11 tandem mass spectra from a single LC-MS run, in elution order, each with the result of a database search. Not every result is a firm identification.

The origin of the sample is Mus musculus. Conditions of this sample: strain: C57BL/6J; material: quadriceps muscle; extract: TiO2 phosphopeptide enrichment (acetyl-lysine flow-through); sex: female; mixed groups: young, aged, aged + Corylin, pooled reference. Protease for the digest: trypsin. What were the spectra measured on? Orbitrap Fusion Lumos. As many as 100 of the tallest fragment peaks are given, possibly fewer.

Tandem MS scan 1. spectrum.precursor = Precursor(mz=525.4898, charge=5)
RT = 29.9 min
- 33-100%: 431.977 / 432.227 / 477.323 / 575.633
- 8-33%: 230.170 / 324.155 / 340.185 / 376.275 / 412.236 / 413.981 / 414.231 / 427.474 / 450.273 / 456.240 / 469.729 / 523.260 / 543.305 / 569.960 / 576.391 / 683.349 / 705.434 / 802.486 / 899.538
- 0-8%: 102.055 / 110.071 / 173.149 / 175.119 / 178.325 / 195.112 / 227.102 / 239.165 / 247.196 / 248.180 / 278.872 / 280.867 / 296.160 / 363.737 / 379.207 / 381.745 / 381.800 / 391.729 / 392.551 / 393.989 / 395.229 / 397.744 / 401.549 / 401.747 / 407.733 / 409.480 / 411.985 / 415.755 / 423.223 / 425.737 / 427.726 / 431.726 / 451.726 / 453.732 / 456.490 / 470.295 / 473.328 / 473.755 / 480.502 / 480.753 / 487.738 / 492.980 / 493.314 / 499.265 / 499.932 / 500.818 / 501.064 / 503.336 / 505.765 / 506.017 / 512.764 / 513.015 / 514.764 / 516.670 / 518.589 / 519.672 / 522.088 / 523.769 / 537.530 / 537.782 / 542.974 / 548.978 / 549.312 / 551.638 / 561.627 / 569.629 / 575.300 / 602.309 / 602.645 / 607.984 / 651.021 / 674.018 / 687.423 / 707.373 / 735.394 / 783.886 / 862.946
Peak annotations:
376.275,y1
477.323,y2
239.165,y2++
576.391,y3
705.434,y4
802.486,y5
401.747,y5++
899.538,y6
450.273,y6++
523.769,b4++
401.549,b5+++
862.946,b10++
575.633,b10+++
607.984,b11+++
683.349,b13+++
687.423,y4-H2O
514.764,b4-H2O++
522.088,precursor-NH3^5
324.155,internal PPE
423.223,internal PPEV
523.260,internal PGRPD
102.055,imm E
230.170,cleaved tag
Leading candidate: [TMT6plex]-TK[TMT6plex]Y[Phospho]DRPGRPDPPEVTK[TMT6plex]
Reliability: 60%
Next best: [TMT6plex]-T[Phospho]K[TMT6plex]YDRPGRPDPPEVTK[TMT6plex], 40%
The fragments leave the site open.
Taxon: Mus musculus

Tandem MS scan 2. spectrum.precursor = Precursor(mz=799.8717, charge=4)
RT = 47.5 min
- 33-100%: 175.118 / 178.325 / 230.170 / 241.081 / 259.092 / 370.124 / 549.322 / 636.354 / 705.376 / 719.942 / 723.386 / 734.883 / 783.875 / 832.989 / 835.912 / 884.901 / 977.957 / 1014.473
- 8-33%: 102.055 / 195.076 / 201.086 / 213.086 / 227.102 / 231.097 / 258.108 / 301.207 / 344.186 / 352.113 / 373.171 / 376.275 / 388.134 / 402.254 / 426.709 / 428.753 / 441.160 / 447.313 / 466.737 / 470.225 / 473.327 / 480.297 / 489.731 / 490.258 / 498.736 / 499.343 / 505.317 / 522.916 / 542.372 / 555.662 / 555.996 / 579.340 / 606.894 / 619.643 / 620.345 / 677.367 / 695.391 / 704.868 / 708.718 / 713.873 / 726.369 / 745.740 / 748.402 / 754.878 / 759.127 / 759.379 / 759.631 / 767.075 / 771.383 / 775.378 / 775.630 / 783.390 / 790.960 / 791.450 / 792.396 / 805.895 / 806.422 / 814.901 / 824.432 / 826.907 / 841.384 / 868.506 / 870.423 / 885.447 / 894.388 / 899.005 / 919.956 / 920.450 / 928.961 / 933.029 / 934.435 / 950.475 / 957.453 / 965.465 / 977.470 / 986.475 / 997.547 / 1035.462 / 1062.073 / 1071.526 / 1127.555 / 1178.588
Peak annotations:
175.118,y1
490.258,y4
428.753,y7++
783.875,y14++
522.916,y14+++
841.384,y15++
884.901,y16++
934.435,y17++
977.957,y18++
1035.462,y19++
301.207,b1
402.254,b2
549.322,b3
636.354,b4
723.386,b5
870.423,b6
957.453,b7
1014.473,b8
1127.555,b9
734.883,y14-H3PO4++
792.396,y15-H3PO4++
835.912,y16-H3PO4++
885.447,y17-H3PO4++
928.961,y18-H3PO4++
986.475,y19-H3PO4++
1071.526,y21-H3PO4++
705.376,b5-H2O
806.422,b6-CH4SO
950.475,b8-CH4SO
1178.588,b10-CH4SO
695.391,a5
775.378,precursor-H3PO4++++
373.171,internal SGLD
102.055,imm E
230.170,cleaved tag
775.630,precursor-H3PO4++++ isotope
Leading candidate: [TMT6plex]-ATFSSM[Oxidation]SGLDSVSDSGEGRGS[Phospho]PLREVSR
Reliability: 85%
Next best: [TMT6plex]-ATFSSM[Oxidation]SGLDSVSDS[Phospho]GEGRGSPLREVSR, 10%
The fragments leave the site open.
Modifications: a TMT 6/10/11-plex tag on the N-terminus, oxidation on M6 and phosphorylation on S21; Taxon: Mus musculus

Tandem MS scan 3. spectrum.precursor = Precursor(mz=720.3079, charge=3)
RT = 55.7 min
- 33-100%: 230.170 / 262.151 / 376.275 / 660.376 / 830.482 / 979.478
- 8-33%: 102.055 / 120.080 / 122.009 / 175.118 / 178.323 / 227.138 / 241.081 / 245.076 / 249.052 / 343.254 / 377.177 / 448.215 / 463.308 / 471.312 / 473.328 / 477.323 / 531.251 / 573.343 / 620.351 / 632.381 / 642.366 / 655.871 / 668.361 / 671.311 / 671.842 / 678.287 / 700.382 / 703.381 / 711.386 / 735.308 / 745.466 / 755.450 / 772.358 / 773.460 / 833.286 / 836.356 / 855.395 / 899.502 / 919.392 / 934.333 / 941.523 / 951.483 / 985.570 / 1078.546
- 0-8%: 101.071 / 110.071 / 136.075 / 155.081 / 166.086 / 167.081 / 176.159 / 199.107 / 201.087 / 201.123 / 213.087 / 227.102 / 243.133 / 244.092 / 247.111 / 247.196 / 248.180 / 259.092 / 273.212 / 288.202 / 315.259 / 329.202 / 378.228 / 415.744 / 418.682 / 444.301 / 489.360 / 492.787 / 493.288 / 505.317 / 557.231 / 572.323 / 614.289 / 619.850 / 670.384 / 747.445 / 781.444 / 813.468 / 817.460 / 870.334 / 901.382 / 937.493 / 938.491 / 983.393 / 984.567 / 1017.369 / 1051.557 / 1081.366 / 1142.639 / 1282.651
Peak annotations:
175.118,y1
262.151,y2
377.177,y3
448.215,y4
833.286,y7
934.333,y8
1081.366,y9
343.254,b1
444.301,b2
573.343,b3
660.376,b4
773.460,b5
830.482,b6
979.478,b7
1078.546,b8
531.251,y5-H3PO4
678.287,y6-H3PO4
735.308,y7-H3PO4
836.356,y8-H3PO4
870.334,y8-CH4SO
418.682,y8-H3PO4++
983.393,y9-H3PO4
1017.369,y9-CH4SO
642.366,b4-H2O
755.450,b5-H2O
315.259,a1
632.381,a4
745.466,a5
951.483,a7
201.123,internal SI
247.111,internal VM[Oxidation]
102.055,imm E
230.170,cleaved tag
Leading candidate: [TMT6plex]-ITESIGC[Methylthio]VM[Oxidation]TGM[Oxidation]T[Phospho]ADSR
Reliability: 99%
Next best: none
Modifications: a TMT 6/10/11-plex tag on the N-terminus, methylthio (MMTS) blocking on C7, oxidation on M9, oxidation on M12 and phosphorylation on T13; Taxon: Mus musculus

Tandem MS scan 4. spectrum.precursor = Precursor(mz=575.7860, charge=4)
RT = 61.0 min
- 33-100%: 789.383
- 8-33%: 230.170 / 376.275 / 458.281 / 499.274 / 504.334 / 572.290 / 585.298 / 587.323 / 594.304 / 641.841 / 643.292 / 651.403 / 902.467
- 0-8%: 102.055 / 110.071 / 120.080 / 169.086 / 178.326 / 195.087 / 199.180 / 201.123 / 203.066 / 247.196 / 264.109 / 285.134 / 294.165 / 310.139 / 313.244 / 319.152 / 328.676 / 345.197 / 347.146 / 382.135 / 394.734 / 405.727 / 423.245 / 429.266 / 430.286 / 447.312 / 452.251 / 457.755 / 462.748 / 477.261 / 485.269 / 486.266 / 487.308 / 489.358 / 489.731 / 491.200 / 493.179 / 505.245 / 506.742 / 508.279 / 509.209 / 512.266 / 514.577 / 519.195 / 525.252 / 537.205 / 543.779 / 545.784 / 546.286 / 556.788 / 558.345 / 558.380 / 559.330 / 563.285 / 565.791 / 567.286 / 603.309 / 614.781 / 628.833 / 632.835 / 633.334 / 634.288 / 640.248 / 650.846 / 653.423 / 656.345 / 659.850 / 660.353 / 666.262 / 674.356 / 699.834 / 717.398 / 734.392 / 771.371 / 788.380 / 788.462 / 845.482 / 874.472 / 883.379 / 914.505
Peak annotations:
376.275,y1
504.334,y2
651.403,y3
788.462,y4
394.734,y4++
845.482,y5
423.245,y5++
506.742,y6++
614.781,y8++
643.292,y9++
699.834,y10++
345.197,b1
458.281,b2
587.323,b3
674.356,b4
789.383,b5
902.467,b6
487.308,y2-NH3
914.505,y6-H3PO4
457.755,y6-H3PO4++
508.279,y7-H3PO4++
565.791,y8-H3PO4++
594.304,y9-H3PO4++
634.288,y9-H2O++
650.846,y10-H3PO4++
656.345,b4-H2O
771.371,b5-H2O
430.286,a2
559.330,a3
874.472,a6
195.087,internal GH
203.066,internal SD
285.134,internal HF
102.055,imm E
110.071,imm H
120.080,imm F
230.170,cleaved tag
Leading candidate: [TMT6plex]-DLESDIIGDTS[Phospho]GHFQK[TMT6plex]
Reliability: 98%
Next best: none
Modifications: a TMT 6/10/11-plex tag on the N-terminus, phosphorylation on S11 and a TMT 6/10/11-plex tag on K16

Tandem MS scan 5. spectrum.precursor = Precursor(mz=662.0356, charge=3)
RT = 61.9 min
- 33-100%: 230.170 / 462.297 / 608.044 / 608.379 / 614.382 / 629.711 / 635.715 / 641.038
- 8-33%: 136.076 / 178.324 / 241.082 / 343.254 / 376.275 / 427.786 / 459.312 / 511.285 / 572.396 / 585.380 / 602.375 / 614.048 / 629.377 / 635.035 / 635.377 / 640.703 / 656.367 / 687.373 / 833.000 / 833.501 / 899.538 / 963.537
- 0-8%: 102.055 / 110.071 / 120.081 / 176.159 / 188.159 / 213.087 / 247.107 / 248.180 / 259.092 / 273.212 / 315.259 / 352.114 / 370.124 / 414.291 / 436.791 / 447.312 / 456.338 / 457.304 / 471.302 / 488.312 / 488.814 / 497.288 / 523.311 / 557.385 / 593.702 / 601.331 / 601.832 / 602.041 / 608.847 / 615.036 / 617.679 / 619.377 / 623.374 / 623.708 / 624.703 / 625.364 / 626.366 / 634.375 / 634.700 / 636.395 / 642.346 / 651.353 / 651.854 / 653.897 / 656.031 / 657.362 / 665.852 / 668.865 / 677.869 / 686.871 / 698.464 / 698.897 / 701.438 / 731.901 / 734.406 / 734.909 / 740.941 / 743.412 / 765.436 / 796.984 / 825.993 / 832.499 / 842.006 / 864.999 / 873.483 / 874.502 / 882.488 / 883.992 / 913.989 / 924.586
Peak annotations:
376.275,y1
523.311,y2
636.395,y3
765.436,y4
963.537,y6
343.254,b1
456.338,b2
585.380,b3
698.464,b4
427.786,b5++
511.285,b6++
459.312,y2-CH4SO
572.396,y3-CH4SO
701.438,y4-CH4SO
899.538,y6-CH4SO
462.297,b6-H3PO4++
601.331,b8-H2O++
665.852,b9-H2O++
315.259,a1
557.385,a3
629.377,precursor-H3PO4+++
640.703,precursor-CH4SO+++
656.031,precursor-H2O+++
656.367,precursor-NH3+++
102.055,imm E
230.170,cleaved tag
601.832,b8-H2O++ isotope
Leading candidate: [TMT6plex]-LLELRS[Phospho]PTELM[Oxidation]K[TMT6plex]
Reliability: 99%
Next best: none
Modifications: a TMT 6/10/11-plex tag on the N-terminus, phosphorylation on S6, oxidation on M11 and a TMT 6/10/11-plex tag on K12; Taxon: Mus musculus

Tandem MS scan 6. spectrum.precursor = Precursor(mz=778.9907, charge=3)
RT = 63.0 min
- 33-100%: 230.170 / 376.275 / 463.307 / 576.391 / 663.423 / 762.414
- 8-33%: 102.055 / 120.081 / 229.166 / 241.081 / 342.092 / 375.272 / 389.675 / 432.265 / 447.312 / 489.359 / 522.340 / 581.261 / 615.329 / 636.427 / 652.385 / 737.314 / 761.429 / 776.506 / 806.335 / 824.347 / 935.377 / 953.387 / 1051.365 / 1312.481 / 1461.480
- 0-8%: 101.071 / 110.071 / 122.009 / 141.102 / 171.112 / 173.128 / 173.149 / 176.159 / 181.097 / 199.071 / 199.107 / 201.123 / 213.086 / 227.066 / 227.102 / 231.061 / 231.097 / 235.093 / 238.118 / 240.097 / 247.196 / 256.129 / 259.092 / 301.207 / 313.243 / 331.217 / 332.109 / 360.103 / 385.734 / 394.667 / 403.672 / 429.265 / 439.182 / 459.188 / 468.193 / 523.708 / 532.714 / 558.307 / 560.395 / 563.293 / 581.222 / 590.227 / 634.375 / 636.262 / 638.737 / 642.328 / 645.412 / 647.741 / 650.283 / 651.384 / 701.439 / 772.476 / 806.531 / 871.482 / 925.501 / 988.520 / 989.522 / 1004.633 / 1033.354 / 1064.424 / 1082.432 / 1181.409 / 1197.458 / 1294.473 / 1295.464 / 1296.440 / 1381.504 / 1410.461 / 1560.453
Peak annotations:
376.275,y1
463.307,y2
576.391,y3
663.423,y4
776.506,y5
925.501,y6
331.217,b1
432.265,b2
581.261,b3
1051.365,b7
1410.461,b10
645.412,y4-H2O
650.283,b4-H3PO4
737.314,b5-H3PO4
824.347,b6-H3PO4
953.387,b7-H3PO4
1033.354,b7-H2O
1082.432,b8-H3PO4
1197.458,b9-H3PO4
1312.481,b10-H3PO4
1461.480,b11-H3PO4
173.128,internal IS-CO
201.123,internal IS
231.061,internal DD
231.097,internal EE-CO
241.081,internal EE-H2O
259.092,internal EE
342.092,internal EDD-H2O
360.103,internal EDD
102.055,imm E
230.170,cleaved tag
Leading candidate: [TMT6plex]-TTC[Methylthio]S[Phospho]SSEEDDC[Methylthio]ISLSK[TMT6plex]
Reliability: 55%
Next best: [TMT6plex]-TTC[Methylthio]SS[Phospho]SEEDDC[Methylthio]ISLSK[TMT6plex], 35%; [TMT6plex]-TTC[Methylthio]SSS[Phospho]EEDDC[Methylthio]ISLSK[TMT6plex], 5%
The fragments leave the site open.
Taxon: Mus musculus

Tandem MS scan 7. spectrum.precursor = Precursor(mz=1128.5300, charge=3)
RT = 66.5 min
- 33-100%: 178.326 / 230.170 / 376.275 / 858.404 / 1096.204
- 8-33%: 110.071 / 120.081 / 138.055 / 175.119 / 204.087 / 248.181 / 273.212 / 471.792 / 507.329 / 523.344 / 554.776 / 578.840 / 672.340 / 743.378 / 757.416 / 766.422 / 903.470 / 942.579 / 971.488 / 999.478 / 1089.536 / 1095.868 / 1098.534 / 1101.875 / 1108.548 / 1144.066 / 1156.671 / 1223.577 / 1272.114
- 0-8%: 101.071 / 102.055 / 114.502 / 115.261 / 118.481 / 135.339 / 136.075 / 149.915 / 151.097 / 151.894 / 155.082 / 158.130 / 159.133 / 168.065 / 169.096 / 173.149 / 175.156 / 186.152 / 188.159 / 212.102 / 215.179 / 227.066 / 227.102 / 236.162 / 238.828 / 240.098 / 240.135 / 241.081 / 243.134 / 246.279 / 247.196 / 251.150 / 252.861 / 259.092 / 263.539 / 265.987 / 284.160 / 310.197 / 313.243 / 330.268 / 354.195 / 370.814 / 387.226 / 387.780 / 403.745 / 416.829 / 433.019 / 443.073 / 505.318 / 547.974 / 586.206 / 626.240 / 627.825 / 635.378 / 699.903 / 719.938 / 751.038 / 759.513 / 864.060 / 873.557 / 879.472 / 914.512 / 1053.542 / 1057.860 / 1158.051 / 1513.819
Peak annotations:
376.275,y1
523.344,y2
672.340,y3
743.378,y4
858.404,y5
971.488,y6
1108.548,y7
554.776,y7++
1223.577,y8
759.513,b3
873.557,b4
627.825,b7++
942.579,b5-H3PO4
471.792,b5-H3PO4++
1156.671,b7-H3PO4
578.840,b7-H3PO4++
635.378,b8-H3PO4++
699.903,b9-H3PO4++
1513.819,b10-H3PO4
757.416,b10-H3PO4++
903.470,b12-H3PO4++
1089.536,b15-H3PO4++
1272.114,b18-H3PO4++
1095.868,precursor-H3PO4+++
241.081,internal EE-H2O
243.134,internal LE
251.150,internal HL
259.092,internal EE
101.071,imm Q
102.055,imm E
110.071,imm H
120.081,imm F
136.075,imm Y
230.170,cleaved tag
1096.204,precursor-H3PO4+++ isotope
Leading candidate: [TMT6plex]-TAK[TMT6plex]NS[Phospho]VDLEDYEEQDHLDAC[Methylthio]FK[TMT6plex]
Reliability: 98%
Next best: none
Modifications: a TMT 6/10/11-plex tag on the N-terminus, a TMT 6/10/11-plex tag on K3, phosphorylation on S5, methylthio (MMTS) blocking on C20 and a TMT 6/10/11-plex tag on K22; Taxon: Mus musculus

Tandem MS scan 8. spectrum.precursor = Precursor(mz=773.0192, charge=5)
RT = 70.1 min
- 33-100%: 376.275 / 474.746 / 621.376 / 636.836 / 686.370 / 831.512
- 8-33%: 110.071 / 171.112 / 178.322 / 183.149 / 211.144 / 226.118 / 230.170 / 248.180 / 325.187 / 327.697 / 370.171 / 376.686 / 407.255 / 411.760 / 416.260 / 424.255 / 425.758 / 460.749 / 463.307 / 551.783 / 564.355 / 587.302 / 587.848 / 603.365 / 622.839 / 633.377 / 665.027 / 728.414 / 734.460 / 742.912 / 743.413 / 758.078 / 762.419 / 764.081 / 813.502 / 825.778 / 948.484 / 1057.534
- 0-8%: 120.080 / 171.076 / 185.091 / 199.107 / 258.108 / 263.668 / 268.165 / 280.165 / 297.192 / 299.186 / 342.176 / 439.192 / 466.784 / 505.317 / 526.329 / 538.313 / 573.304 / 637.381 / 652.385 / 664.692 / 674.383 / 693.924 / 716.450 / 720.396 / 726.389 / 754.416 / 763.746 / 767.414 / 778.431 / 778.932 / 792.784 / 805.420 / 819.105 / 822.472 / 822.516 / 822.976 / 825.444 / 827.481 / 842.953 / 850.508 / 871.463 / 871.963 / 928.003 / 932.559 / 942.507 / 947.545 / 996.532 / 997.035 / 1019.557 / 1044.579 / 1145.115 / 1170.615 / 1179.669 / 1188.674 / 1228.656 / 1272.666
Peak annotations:
376.275,y1
463.307,y2
564.355,y3
621.376,y4
734.460,y5
831.512,y6
416.260,y6++
932.559,y7
466.784,y7++
726.389,y20+++
376.686,b5++
948.484,b7
474.746,b7++
551.783,b9++
587.302,b10++
1272.666,b11
636.836,b11++
686.370,b12++
742.912,b13++
778.431,b14++
842.953,b15++
871.463,b16++
928.003,b17++
996.532,b18++
664.692,b18+++
1145.115,b21++
763.746,b21+++
603.365,y4-H2O
716.450,y5-H2O
813.502,y6-H2O
407.255,y6-H2O++
526.329,b3-H3PO4
263.668,b3-H3PO4++
299.186,b4-H3PO4++
327.697,b5-H3PO4++
850.508,b7-H3PO4
425.758,b7-H3PO4++
538.313,b10-H3PO4++
587.848,b11-H3PO4++
637.381,b12-H3PO4++
693.924,b13-H3PO4++
822.472,b16-H3PO4++
1228.656,b23-NH3++
171.112,internal AV
183.149,internal LP-CO
185.091,internal PS
199.107,internal PT
211.144,internal LP
226.118,internal AGP
258.108,internal AEG
268.165,internal PLG
325.187,internal AGPV
370.171,internal PTGN
424.255,internal PGAVV
110.071,imm H
230.170,cleaved tag
665.027,b18+++ isotope
743.413,b13++ isotope
764.081,b21+++ isotope
778.932,b14++ isotope
822.976,b16-H3PO4++ isotope
871.963,b16++ isotope
997.035,b18++ isotope
Leading candidate: [TMT6plex]-RAS[Phospho]AGPVPGAVVIAEGLHPSLPSPTGNSTPLGTSK[TMT6plex]
Reliability: 99%
Next best: none
Modifications: a TMT 6/10/11-plex tag on the N-terminus, phosphorylation on S3 and a TMT 6/10/11-plex tag on K35; Taxon: Mus musculus
Looks chimeric with: [TMT6plex]-LEQQVDDLEGSLEQEK[TMT6plex]/3 at m/z 773.41, with y2 505.317, y3 633.377, b4 728.414, y4 762.419, b5 827.481, b6 942.507, y7 1019.557, b7 1057.534, b8 1170.615

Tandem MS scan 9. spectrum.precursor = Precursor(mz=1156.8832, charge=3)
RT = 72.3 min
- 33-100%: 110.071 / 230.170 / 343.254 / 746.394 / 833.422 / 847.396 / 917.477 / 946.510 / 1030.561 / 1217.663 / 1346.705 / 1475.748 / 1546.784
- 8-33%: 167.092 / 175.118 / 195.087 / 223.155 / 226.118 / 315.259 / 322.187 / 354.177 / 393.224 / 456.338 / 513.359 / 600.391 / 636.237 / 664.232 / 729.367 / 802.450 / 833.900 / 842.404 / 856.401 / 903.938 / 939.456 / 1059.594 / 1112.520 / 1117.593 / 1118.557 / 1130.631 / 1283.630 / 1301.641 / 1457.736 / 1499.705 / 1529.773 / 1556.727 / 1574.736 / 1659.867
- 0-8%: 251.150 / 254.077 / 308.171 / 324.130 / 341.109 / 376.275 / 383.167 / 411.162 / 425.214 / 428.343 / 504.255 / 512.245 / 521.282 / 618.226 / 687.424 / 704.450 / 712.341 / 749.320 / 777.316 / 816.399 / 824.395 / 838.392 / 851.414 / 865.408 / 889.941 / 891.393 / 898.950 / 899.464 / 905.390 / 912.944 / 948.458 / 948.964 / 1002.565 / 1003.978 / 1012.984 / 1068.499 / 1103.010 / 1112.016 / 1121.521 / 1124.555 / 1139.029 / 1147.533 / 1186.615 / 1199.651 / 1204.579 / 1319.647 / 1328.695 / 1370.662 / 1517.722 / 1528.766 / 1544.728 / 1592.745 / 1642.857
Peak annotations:
175.118,y1
322.187,y2
393.224,y3
521.282,y4
746.394,y6
833.422,y7
946.510,y8
1059.594,y9
1130.631,y10
1217.663,y11
1346.705,y12
1475.748,y13
1546.784,y14
1659.867,y15
343.254,b1
456.338,b2
513.359,b3
600.391,b4
687.424,b5
802.450,b6
917.477,b7
1030.561,b8
1117.593,b9
1319.647,b11
905.390,b15++
504.255,y4-NH3
729.367,y6-NH3
816.399,y7-NH3
1199.651,y11-H2O
1328.695,y12-H2O
1457.736,y13-H2O
1528.766,y14-H2O
899.464,b7-H2O
1186.615,b10-H2O
1301.641,b11-H2O
1517.722,b13-H3PO4
1574.736,b14-H3PO4
856.401,b15-H3PO4++
912.944,b16-H3PO4++
948.458,b17-H3PO4++
1012.984,b18-H3PO4++
315.259,a1
428.343,a2
1002.565,a8
167.092,internal GH-CO
195.087,internal GH
223.155,internal HI-CO
226.118,internal PQ
251.150,internal HI
308.171,internal GHI
324.130,internal EGH
354.177,internal PQQ
425.214,internal PQQA
110.071,imm H
230.170,cleaved tag
948.964,b17-H3PO4++ isotope
1529.773,y14-H2O isotope
Leading candidate: [TMT6plex]-LLGSSDDLSSDS[Phospho]EGHIAEESALLSPQQAFR
Reliability: 75%
Next best: [TMT6plex]-LLGSSDDLSS[Phospho]DSEGHIAEESALLSPQQAFR, 20%
The fragments leave the site open.
Taxon: Mus musculus

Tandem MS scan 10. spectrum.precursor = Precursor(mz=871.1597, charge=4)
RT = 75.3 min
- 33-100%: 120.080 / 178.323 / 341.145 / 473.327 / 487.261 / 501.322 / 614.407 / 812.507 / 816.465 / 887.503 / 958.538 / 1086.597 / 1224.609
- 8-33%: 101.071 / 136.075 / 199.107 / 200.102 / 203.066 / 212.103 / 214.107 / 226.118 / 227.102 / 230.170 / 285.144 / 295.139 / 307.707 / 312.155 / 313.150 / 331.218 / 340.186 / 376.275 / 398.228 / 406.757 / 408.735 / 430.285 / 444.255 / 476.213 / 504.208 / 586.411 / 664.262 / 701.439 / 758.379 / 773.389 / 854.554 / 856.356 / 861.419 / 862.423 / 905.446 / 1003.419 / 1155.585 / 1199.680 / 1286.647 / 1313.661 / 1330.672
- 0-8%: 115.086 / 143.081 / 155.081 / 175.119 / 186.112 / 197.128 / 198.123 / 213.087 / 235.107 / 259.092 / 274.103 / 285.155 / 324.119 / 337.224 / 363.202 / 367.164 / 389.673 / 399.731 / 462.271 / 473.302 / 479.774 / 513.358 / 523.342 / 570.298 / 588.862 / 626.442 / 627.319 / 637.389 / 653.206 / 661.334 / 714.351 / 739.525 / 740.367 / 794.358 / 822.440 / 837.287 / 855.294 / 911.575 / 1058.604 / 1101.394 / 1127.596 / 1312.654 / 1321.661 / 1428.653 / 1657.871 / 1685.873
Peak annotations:
175.119,y1
487.261,y5
856.356,y8
1003.419,y9
1428.653,y14
331.218,b1
430.285,b2
501.322,b3
614.407,b4
701.439,b5
816.465,b6
887.503,b7
958.538,b8
1086.597,b9
1199.680,b10
570.298,y6-H3PO4
758.379,y8-H3PO4
905.446,y9-H3PO4
1330.672,y14-H3PO4
473.327,a3
586.411,a4
1058.604,a9
115.086,internal AA-CO
143.081,internal AA
155.081,internal PG
198.123,internal PQ-CO
199.107,internal TP
200.102,internal AQ
203.066,internal SD
212.103,internal PGG
226.118,internal PQ
235.107,internal FS
274.103,internal SDA
313.150,internal TPGG
341.145,internal PQD
504.208,internal PQDY
653.206,internal PQDYC[Methylthio]
101.071,imm Q
120.080,imm F
136.075,imm Y
230.170,cleaved tag
Leading candidate: [TMT6plex]-TVAISDAAQLPQDYC[Methylthio]TTPGGTLFSTT[Phospho]PGGTR
Reliability: 90%
Next best: none
Modifications: a TMT 6/10/11-plex tag on the N-terminus, methylthio (MMTS) blocking on C15 and phosphorylation on T26; Taxon: Mus musculus

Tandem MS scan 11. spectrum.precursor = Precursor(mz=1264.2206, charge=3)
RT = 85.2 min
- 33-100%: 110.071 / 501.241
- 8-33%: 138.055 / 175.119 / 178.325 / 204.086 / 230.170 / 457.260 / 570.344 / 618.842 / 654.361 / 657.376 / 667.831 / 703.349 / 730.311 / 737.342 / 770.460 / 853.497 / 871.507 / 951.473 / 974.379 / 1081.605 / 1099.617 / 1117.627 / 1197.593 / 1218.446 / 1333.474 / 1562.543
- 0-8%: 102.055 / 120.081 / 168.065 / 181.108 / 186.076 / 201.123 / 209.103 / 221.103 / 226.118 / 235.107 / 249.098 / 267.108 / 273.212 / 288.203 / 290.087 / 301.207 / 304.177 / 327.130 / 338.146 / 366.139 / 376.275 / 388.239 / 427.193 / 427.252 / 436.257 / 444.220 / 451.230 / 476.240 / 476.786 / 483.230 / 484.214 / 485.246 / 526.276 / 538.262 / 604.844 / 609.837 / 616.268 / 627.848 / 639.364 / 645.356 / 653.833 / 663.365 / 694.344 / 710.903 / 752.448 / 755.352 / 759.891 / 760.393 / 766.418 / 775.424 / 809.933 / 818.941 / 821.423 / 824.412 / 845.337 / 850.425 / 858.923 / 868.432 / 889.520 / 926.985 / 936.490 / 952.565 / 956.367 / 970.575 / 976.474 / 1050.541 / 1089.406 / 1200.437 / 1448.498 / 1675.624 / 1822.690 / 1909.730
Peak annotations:
175.119,y1
444.220,y4
501.241,y5
616.268,y6
730.311,y7
845.337,y8
974.379,y9
1089.406,y10
1218.446,y11
1333.474,y12
1448.498,y13
1562.543,y14
1675.624,y15
1822.690,y16
1909.730,y17
301.207,b1
388.239,b2
755.352,b5
868.432,b6
1197.593,b9
667.831,b10++
703.349,b11++
759.891,b12++
824.412,b13++
427.193,y4-NH3
483.230,y5-H2O
484.214,y5-NH3
956.367,y9-H2O
1200.437,y11-H2O
457.260,b3-H3PO4
570.344,b4-H3PO4
657.376,b5-H3PO4
737.342,b5-H2O
770.460,b6-H3PO4
850.425,b6-H2O
871.507,b7-H3PO4
951.473,b7-H2O
970.575,b8-H3PO4
1050.541,b8-H2O
1099.617,b9-H3PO4
618.842,b10-H3PO4++
654.361,b11-H3PO4++
694.344,b11-H2O++
710.903,b12-H3PO4++
775.424,b13-H3PO4++
818.941,b14-H3PO4++
858.923,b14-H2O++
273.212,a1
181.108,internal HA-CO
201.123,internal LS
209.103,internal HA
235.107,internal SF
249.098,internal EH-H2O
267.108,internal EH
327.130,internal DGPG
338.146,internal EHA
451.230,internal EHAL
102.055,imm E
110.071,imm H
120.081,imm F
230.170,cleaved tag
760.393,b12++ isotope
Leading candidate: [TMT6plex]-ASS[Phospho]LSITVEHALESFSFLNDDEDEDNDGPGDR
Reliability: 98%
Next best: none
Modifications: a TMT 6/10/11-plex tag on the N-terminus and phosphorylation on S3; Taxon: Mus musculus